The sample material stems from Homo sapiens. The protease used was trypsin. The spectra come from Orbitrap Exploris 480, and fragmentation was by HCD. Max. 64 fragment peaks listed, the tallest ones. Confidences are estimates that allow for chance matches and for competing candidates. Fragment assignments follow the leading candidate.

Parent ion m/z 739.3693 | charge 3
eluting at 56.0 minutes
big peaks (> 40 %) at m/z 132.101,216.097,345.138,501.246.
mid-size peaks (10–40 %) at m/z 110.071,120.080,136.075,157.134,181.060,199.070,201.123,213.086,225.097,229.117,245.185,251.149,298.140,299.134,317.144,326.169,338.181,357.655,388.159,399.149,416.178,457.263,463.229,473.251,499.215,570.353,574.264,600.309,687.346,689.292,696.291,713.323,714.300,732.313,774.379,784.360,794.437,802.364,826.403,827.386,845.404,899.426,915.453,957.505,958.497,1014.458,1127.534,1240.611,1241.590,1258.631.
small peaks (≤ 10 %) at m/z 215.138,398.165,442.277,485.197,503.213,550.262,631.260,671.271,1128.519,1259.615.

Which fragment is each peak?
* 132.101 = y(1) +L
* 245.185 = y(2) +L
* 457.263 = y(4) +PD
* 570.353 = y(5) +L
* 794.437 = y(7) +SH
* 957.505 = y(8) +Y
* 1258.631 = y(11) +DSV
* 216.097 = b(2) +SQ
* 345.138 = b(3) +E
* 416.178 = b(4) +A
* 503.213 = b(5) +S
* 631.260 = b(6) +Q
* 732.313 = b(7) +T
* 845.404 = b(8) +L
* 958.497 = b(9) +L
* 1259.615 = b(12) +DSV
* 1240.611 = y(11)-H2O
* 199.070 = b(2)-NH3
* 398.165 = b(4)-H2O
* 399.149 = b(4)-NH3
* 485.197 = b(5)-H2O
* 714.300 = b(7)-H2O
* 827.386 = b(8)-H2O
* 1241.590 = b(12)-H2O
* 317.144 = a(3)
* 201.123 = LD-CO internal
* 213.086 = PD internal
* 215.138 = TL internal
* 225.097 = SH internal
* 229.117 = LD internal
* 251.149 = HL internal
* 326.169 = LPD internal
* 338.181 = SHL internal
* 388.159 = YSH internal
* 463.229 = HLPD internal
* 501.246 = YSHL internal
* 110.071 = Imm-H
* 136.075 = Imm-Y

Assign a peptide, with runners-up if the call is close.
{"SQEASQTLLDSVYSHLPDLL": "near certain, 99%"}

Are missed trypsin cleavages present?
There are none.